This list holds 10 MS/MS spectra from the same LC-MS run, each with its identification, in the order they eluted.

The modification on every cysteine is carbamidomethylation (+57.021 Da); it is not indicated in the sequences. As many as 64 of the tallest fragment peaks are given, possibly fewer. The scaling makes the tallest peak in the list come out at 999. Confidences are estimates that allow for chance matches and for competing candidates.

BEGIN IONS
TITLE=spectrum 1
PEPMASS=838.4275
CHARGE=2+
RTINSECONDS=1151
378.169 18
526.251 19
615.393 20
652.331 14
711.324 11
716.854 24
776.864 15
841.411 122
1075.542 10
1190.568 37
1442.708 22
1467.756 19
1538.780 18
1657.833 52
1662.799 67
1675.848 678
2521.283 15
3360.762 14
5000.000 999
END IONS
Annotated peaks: y4 at 526.251; y13 at 1467.756; y14 at 1538.780; b7 at 711.324; b13 at 1442.708; parent at 1675.848
Best candidate: HATGACLKPTIYESK
ID confidence: 0.90
Backbone bonds with an ion: 5 of 14

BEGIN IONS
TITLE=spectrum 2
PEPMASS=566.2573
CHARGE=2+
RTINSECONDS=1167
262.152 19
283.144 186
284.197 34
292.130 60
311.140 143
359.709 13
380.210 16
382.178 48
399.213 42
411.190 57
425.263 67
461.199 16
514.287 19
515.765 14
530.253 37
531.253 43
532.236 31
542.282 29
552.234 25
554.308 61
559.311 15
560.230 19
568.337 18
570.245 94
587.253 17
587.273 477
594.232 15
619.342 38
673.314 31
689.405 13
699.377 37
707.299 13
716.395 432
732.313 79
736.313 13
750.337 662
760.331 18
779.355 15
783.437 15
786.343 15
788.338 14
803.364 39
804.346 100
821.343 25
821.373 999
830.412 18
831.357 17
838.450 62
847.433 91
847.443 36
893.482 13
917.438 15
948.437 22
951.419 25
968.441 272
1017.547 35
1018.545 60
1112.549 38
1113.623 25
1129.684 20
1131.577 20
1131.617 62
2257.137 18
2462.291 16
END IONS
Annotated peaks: y2 at 262.152; y3 at 399.213; y4 at 530.253; y5 at 587.273; y6 at 750.337; y7 at 821.373; y7++ at 411.190; y8 at 968.441; b2 at 311.140; b3 at 382.178; y5-NH3 at 570.245; y7-H2O at 803.364; y7-NH3 at 804.346; y8-NH3 at 951.419; a2 at 283.144; int(AYG) at 292.130
Best candidate: YFAYGMHSR
ID confidence: 0.99
Backbone bonds with an ion: 7 of 8

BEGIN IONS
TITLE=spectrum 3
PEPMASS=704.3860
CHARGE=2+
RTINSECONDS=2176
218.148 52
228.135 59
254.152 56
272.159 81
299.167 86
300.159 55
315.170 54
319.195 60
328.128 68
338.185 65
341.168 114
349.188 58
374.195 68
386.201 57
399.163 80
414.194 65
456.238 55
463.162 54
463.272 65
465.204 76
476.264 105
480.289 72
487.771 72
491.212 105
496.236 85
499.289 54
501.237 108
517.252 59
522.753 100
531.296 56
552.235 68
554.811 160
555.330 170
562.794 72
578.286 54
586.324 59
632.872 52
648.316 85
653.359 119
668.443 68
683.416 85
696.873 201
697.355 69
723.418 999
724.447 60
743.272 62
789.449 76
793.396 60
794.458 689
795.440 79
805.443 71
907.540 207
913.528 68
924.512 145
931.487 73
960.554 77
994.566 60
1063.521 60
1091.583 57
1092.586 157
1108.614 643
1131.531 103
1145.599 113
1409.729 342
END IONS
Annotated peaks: y2 at 218.148; y3 at 319.195; y5 at 555.330; y7 at 723.418; y8 at 794.458; y9 at 907.540; y10 at 994.566; y11 at 1108.614; y11++ at 554.811; b3 at 300.159; b4 at 414.194; b5 at 501.237; y11-NH3 at 1091.583; a3 at 272.159; int(IN) at 228.135; int(INS) at 315.170; int(VHT) at 338.185
Best candidate: DAINSLAPAVHTAK
ID confidence: 0.99
Backbone bonds with an ion: 8 of 13

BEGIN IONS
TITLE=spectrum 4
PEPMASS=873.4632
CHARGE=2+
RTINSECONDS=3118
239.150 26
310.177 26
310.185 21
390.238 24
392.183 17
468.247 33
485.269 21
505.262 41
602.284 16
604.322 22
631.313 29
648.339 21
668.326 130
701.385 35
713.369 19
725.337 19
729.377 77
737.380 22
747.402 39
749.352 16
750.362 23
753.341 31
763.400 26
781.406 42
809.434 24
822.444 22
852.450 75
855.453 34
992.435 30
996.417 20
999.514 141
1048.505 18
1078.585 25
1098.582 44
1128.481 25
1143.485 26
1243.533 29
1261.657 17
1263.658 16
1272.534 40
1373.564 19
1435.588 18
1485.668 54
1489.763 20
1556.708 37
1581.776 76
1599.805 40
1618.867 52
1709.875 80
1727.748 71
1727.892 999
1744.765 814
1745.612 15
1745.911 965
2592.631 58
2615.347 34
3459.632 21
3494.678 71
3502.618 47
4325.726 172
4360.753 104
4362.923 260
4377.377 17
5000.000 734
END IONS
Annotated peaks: y3 at 390.238; y4 at 505.262; y5 at 668.326; y6 at 781.406; y7 at 852.450; y8 at 999.514; y9 at 1098.582; y10 at 1261.657; y12 at 1489.763; y13++ at 809.434; b4 at 485.269; b5 at 648.339; b6 at 747.402; b9 at 1078.585; b13 at 1599.805; y6-H2O at 763.400; b2-H2O at 239.150; b4-NH3 at 468.247; b5-NH3 at 631.313; b13-H2O at 1581.776; parent at 1745.911
Best candidate: QKLDYVFALYDKDK
ID confidence: 0.90
Backbone bonds with an ion: 11 of 13

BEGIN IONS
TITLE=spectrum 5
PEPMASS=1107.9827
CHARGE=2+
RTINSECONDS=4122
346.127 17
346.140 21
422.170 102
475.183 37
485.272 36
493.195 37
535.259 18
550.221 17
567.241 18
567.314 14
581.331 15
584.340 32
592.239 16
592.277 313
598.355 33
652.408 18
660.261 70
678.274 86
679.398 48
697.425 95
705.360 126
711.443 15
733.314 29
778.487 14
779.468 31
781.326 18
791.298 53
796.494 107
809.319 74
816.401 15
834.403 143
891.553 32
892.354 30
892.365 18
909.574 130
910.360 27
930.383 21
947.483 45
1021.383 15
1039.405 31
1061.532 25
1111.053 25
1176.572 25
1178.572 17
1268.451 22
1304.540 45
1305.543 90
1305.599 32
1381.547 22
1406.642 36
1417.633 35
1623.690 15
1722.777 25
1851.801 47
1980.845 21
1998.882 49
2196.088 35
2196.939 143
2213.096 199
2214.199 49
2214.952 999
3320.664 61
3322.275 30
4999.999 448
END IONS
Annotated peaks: y3 at 422.170; y4 at 535.259; y5 at 592.277; y6 at 705.360; y7 at 834.403; y8 at 947.483; y9 at 1061.532; y10 at 1176.572; y11 at 1305.599; y12 at 1406.642; y15 at 1722.777; y16 at 1851.801; y17 at 1998.882; b4 at 493.195; b5 at 550.221; b6 at 678.274; b7 at 809.319; b8 at 910.360; b9 at 1039.405; b12 at 1381.547; b14 at 1623.690; y7-H2O at 816.401; y17-H2O at 1980.845; b3-H2O at 346.140; b4-H2O at 475.183; b6-H2O at 660.261; b7-H2O at 791.298; b8-H2O at 892.354; b9-H2O at 1021.383; parent at 2214.952; int(TED) at 346.127
Best candidate: ESFEGQMTEDNIEIGICDK
ID confidence: 0.99
Backbone bonds with an ion: 15 of 18

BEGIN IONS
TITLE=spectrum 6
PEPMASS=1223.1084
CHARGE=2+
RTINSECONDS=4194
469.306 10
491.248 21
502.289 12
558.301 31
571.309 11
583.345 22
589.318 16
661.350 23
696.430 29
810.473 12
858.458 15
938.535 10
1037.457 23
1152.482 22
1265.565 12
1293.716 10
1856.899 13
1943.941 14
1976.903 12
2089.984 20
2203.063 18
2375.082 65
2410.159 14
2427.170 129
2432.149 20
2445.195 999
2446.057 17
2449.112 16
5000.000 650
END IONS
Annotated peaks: y4 at 491.248; y6 at 661.350; y9 at 1037.457; y10 at 1152.482; y11 at 1265.565; y17 at 1976.903; y18 at 2089.984; y19 at 2203.063; b4 at 469.306; b5 at 583.345; b6 at 696.430; b7 at 810.473; b8 at 938.535; b11 at 1293.716; parent at 2445.195
Best candidate: LEILNLNQNQIDSCEGLEQSK
ID confidence: 0.90
Backbone bonds with an ion: 12 of 20

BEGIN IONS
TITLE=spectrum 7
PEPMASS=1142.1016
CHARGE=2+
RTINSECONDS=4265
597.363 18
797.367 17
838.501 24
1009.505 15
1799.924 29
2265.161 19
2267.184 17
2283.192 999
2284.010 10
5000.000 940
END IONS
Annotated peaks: y6 at 797.367; y8 at 1009.505; y15 at 1799.924; b6 at 597.363; b8 at 838.501; parent at 2283.192
Best candidate: LADIALLQGNHQIVEMAYQR
ID confidence: 0.90
Backbone bonds with an ion: 5 of 19

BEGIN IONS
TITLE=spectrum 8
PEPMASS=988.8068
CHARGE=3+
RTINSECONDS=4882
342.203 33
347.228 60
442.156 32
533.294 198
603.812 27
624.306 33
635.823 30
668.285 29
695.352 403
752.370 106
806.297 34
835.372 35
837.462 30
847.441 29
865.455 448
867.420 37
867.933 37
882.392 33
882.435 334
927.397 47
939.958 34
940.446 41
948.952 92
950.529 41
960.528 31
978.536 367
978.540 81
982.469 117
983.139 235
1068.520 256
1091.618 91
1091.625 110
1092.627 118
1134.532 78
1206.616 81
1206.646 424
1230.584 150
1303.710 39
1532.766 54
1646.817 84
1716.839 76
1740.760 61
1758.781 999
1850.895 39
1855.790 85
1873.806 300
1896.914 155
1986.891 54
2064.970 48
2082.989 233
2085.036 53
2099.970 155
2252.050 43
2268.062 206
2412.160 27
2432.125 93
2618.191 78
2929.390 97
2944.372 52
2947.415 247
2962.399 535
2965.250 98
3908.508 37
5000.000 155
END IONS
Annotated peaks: y3 at 347.228; y5 at 533.294; y7 at 882.435; y8 at 1068.520; y14 at 1758.781; y15 at 1873.806; y16 at 1986.891; y17 at 2099.970; y21 at 2412.160; b6 at 624.306; b7 at 695.352; b8 at 752.370; b9 at 865.455; b10 at 978.536; b11 at 1091.618; b12 at 1206.646; b13 at 1303.710; b15 at 1532.766; b16 at 1646.817; b17++ at 867.420; b18 at 1896.914; b18++ at 948.952; b19 at 2082.989; b21 at 2432.125; b23 at 2618.191; y14-H2O at 1740.760; y15-H2O at 1855.790; b9-H2O at 847.441; b10-H2O at 960.528; b17-NH3 at 1716.839; b18-H2O++ at 939.958; b18-NH3++ at 940.446; b19-H2O at 2064.970; b20-NH3 at 2252.050; a9 at 837.462; parent-NH3+++ at 983.139; int(LID) at 342.203; int(DPND) at 442.156; b11 isotope at 1092.627
Best candidate: SIQSHAAGILIDPNDNSYWWYGESLK
ID confidence: 0.99
Backbone bonds with an ion: 16 of 25

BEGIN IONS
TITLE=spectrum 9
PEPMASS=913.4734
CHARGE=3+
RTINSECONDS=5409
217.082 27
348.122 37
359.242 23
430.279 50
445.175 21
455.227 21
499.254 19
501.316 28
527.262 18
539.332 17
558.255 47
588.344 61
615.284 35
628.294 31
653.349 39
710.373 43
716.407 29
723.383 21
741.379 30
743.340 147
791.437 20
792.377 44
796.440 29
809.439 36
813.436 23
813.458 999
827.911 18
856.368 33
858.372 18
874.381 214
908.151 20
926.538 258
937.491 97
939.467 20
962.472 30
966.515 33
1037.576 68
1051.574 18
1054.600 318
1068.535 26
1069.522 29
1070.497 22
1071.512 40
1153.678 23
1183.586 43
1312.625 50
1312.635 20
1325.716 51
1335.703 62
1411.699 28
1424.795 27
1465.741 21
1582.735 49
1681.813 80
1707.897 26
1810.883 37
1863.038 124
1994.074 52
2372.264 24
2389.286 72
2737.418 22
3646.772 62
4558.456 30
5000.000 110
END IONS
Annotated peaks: y3 at 359.242; y4 at 430.279; y5 at 501.316; y6 at 588.344; y7 at 716.407; y8 at 813.458; y9 at 926.538; y10 at 1054.600; y11 at 1153.678; y13 at 1325.716; y14 at 1424.795; y18 at 1863.038; y8-NH3 at 796.440; y10-NH3 at 1037.576; int(PQSAA) at 455.227; int(PVLEVD) at 653.349
Best candidate: GEM[Oxidation]PLGKM[Oxidation]PVLEVDGVQLPQSAAIAR
ID confidence: 0.90
Backbone bonds with an ion: 12 of 25

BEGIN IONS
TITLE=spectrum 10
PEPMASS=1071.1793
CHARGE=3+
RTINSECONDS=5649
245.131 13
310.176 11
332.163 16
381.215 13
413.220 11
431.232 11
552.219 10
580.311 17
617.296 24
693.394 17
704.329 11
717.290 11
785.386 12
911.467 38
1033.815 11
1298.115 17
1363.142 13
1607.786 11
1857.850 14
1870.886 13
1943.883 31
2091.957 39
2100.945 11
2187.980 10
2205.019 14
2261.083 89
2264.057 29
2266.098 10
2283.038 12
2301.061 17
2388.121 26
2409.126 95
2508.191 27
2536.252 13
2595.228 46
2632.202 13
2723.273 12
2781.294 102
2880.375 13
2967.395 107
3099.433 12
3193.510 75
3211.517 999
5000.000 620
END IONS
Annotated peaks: y2 at 310.176; y3 at 381.215; y5 at 580.311; y6 at 693.394; y8 at 911.467; y17 at 1857.850; y19 at 2091.957; y20 at 2205.019; y22 at 2409.126; y23 at 2508.191; y24 at 2595.228; y24++ at 1298.115; y26 at 2781.294; y27 at 2880.375; y28 at 2967.395; b2 at 245.131; b3 at 332.163; b4 at 431.232; b6 at 617.296; b7 at 704.329; b18 at 1870.886; b20 at 2100.945; b21 at 2187.980; b22 at 2301.061; b25 at 2632.202; b4-H2O at 413.220; b8-H2O at 785.386; b22-H2O at 2283.038; parent at 3211.517
Best candidate: LMSVGESVFGLFSGSKDEDDSLSMIQAAYK
ID confidence: 0.99
Backbone bonds with an ion: 17 of 29

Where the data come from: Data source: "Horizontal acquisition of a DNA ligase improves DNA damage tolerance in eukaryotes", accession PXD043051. Source species: Adineta vaga. Conditions of this sample: material: whole animal soluble protein extract. Digested with trypsin. Instrument for these spectra: timsTOF Pro.